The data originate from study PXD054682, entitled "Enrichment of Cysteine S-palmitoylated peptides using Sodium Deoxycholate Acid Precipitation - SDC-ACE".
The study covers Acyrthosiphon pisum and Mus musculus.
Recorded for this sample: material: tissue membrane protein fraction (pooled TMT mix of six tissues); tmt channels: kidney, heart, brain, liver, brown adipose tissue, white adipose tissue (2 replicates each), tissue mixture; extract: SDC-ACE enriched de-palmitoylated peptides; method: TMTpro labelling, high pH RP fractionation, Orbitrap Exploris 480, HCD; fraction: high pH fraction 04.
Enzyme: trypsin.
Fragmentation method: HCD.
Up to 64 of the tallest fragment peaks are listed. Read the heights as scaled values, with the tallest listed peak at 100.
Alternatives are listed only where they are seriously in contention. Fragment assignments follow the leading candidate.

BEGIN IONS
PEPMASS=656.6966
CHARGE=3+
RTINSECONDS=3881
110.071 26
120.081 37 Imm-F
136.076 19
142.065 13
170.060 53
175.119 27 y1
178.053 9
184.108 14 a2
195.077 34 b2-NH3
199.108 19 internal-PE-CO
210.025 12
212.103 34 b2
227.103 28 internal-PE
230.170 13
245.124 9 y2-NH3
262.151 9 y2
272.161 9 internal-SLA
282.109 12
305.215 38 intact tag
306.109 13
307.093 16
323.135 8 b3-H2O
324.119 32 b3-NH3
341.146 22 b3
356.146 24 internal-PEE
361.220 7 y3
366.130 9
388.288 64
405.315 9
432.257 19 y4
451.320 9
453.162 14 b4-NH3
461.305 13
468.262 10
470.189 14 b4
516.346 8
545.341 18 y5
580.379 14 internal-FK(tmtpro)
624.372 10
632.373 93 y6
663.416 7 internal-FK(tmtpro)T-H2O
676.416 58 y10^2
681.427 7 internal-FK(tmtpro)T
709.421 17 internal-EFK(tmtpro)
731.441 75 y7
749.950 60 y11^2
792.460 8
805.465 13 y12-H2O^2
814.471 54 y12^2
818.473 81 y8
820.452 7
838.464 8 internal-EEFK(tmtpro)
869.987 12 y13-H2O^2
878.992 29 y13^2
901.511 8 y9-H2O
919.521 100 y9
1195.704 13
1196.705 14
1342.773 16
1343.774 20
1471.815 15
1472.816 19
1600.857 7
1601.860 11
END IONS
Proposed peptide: NPEEFK(tmtpro)TSVSLAVSR, probability 99%
PTMs: a TMTpro tag on K6
Chemical formula: C80[13C]7H143N21[15N]2O28
Calculated monoisotopic mass: 1967.0648 Da
Share of listed intensity explained: 70%
Bond coverage: 13 of 14
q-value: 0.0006
Source protein: AP-2 complex subunit alpha-2 (Ap2a2, P17427)
Taxon: Mus musculus
Residues the ladder does not order: N1-P2